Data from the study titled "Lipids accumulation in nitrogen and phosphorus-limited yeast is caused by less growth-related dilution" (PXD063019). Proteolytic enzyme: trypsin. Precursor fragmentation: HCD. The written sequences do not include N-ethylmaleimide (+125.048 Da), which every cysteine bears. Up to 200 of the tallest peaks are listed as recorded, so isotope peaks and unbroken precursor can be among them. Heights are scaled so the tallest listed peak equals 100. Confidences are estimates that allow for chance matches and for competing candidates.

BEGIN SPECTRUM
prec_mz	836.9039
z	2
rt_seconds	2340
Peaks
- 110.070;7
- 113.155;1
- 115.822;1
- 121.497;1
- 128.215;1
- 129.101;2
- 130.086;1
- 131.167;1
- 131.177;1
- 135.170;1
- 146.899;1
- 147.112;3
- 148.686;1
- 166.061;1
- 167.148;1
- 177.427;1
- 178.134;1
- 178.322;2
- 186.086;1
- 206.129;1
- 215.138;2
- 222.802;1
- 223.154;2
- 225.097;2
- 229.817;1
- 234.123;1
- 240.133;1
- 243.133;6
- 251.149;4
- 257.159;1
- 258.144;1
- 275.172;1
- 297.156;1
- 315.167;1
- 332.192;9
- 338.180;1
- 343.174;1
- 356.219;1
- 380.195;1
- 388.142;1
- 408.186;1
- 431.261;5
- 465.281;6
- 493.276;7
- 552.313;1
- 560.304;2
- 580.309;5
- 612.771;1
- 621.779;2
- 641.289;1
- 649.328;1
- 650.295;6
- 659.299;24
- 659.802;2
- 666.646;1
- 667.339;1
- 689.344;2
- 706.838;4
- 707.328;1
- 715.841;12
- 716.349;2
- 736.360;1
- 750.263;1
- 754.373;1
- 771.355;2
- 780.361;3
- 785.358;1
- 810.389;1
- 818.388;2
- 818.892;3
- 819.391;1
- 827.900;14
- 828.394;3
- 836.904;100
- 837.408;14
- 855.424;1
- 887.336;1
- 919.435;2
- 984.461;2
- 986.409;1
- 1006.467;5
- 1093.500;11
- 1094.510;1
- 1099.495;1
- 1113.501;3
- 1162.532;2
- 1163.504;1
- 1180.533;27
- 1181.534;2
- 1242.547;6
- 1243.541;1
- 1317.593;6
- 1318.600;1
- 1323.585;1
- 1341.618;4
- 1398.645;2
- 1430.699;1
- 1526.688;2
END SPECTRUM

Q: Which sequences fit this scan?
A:
1) LELHSSSTEEEVGQK | 99%

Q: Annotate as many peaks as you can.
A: 110.07 imm(H), 129.10 y1-H2O, 130.09 y1-NH3, 147.11 y1, 186.09 internal GQ, 215.14 a2, 223.15 internal LH-CO, 225.10 internal HS, 243.13 b2, 251.15 internal LH, 257.16 y2-H2O, 258.14 y2-NH3, 275.17 y2, 315.17 y3-NH3, 332.19 y3, 338.18 internal LHS, 356.22 b3, 380.20 internal ELH, 431.26 y4, 465.28 a4, 493.28 b4, 552.31 a5, 560.30 y5, 580.31 b5, 612.77 b11-H2O^2+, 621.78 b11^2+, 649.33 b6-H2O, 650.30 y12-H2O^2+, 659.30 y12^2+, 659.80 y12^2+ isotope, 667.34 b6, 689.34 y6, 706.84 y13-H2O^2+, 707.33 y13-NH3^2+, 715.84 y13^2+, 716.35 y13^2+ isotope, 736.36 b7-H2O, 754.37 b7, 771.36 y14-H2O^2+, 780.36 y14^2+, 818.39 y7, 819.39 y7 isotope, 827.90 precursor-H2O^2+, 836.90 precursor^2+, 837.41 precursor^2+ isotope, 855.42 b8, 919.44 y8, 984.46 b9, 1006.47 y9, 1093.50 y10, 1094.51 y10 isotope, 1113.50 b10, 1162.53 y11-H2O, 1163.50 y11-NH3, 1180.53 y11, 1181.53 y11 isotope, 1242.55 b11, 1243.54 b11 isotope, 1317.59 y12, 1318.60 y12 isotope, 1341.62 b12, 1398.65 b13, 1526.69 b14

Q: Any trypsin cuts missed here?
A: It has none.

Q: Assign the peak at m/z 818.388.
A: Assignment for m/z 818.388: y7, i.e. the last 7 residues (EEEVGQK), charge 1+.

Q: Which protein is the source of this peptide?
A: Small ribosomal subunit protein eS1 (RPS1, A0A0K3CND8, Rhodotorula toruloides), residues 248 to 262.